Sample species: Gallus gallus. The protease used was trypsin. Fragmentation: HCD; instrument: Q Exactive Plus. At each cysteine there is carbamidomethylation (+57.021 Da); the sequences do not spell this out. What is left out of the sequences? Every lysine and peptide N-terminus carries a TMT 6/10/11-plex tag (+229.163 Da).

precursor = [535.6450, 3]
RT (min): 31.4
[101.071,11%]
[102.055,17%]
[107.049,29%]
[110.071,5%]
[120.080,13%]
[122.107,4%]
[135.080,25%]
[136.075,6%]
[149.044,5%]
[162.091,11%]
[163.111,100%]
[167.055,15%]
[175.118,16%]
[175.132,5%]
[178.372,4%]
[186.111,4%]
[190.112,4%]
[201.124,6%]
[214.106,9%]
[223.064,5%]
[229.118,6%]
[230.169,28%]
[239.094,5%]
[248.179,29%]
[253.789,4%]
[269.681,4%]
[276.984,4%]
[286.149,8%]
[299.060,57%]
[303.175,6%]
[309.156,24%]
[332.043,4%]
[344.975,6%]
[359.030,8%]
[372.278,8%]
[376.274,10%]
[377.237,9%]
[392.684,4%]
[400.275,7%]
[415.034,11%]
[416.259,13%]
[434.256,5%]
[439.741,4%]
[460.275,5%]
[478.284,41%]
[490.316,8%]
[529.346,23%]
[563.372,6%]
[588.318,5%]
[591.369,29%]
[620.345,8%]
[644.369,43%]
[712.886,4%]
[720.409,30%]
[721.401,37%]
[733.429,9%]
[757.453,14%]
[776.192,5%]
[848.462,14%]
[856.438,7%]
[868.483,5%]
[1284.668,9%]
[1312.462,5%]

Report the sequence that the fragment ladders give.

Neutral precursor mass: 1603.913 Da, from m/z 535.6450 at charge 3+.

y ladder, read from the C-terminal end, beginning with water plus a proton (19.018):
y1 175.118: +156.100 = R
y2 303.175: +128.057 = Q
y3 416.259: +113.084 = L/I
y4 529.346: +113.087 = L/I
y5 644.369: +115.023 = D
y6 757.453: +113.084 = L/I
From the end of the y ladder to the whole peptide (MH+): 847.47 = an unassigned stretch

The b series goes from the N-terminus, and its starting value is a proton (1.007):
b1 377.237: +376.230 = F with the terminal +229.16
b2 478.284: +101.047 = T
b3 591.369: +113.085 = L/I
b4 720.409: +129.040 = E
b5 848.462: +128.053 = Q

FTIEQIDLLQR, calculated mass 1603.914 Da, is the peptide that was matched. The mass differences alone cannot distinguish L from I.

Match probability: 0.99
Explained peaks:
101.07 imm. Q
102.06 imm. E
120.08 imm. F
175.12 y1
230.17 cleaved tag
286.15 y2-NH3
303.18 y2
377.24 b1
416.26 y3
434.26 y7-H2O^2
460.28 b2-H2O
478.28 b2
529.35 y4
563.37 a3
591.37 b3
644.37 y5
720.41 b4
757.45 y6
848.46 b5
868.48 y7-NH3